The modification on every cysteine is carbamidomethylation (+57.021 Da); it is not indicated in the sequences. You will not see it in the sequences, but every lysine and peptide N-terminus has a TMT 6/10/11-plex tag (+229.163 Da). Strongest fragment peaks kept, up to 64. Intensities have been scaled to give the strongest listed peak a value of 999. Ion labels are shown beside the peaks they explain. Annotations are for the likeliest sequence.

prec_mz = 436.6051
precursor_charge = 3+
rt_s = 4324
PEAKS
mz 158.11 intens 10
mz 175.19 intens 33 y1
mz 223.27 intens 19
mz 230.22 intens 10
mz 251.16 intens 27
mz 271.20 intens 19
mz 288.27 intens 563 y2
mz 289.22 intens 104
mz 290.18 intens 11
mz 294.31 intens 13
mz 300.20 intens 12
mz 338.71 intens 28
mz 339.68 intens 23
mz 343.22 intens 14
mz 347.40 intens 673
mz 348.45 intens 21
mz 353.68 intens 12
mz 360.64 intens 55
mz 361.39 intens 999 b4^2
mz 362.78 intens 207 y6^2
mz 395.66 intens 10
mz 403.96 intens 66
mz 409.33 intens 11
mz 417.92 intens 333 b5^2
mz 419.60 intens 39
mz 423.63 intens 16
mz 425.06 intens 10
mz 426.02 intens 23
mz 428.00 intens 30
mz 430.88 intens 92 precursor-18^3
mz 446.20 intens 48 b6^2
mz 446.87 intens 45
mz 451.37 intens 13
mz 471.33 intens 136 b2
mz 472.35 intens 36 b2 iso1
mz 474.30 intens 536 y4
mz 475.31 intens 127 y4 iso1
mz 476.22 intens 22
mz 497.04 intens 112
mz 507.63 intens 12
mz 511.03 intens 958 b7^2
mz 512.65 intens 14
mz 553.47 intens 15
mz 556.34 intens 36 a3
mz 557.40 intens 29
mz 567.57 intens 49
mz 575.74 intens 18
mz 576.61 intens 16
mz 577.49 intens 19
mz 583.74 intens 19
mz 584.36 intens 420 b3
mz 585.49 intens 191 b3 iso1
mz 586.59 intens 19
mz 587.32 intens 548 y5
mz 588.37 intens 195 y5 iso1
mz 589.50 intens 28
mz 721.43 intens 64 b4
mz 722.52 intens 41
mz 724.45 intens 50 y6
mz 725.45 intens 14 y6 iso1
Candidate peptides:
1. LQLHLGEIR (very high, 99%)
Modified residues: only the fixed ones
Bond coverage: 7 of 8
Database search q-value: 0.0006

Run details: The study covers Homo sapiens and Mus musculus. The sample: material: hippocampus; tmt channels: Ubqln2 knockout and wild type littermates mixed; method: TMT10-plex SPS-MS3, Orbitrap Fusion; fraction: 2. Digestion enzyme: trypsin. Acquired with CID fragmentation. Low-resolution MS/MS; allow 0.5 m/z on fragment masses.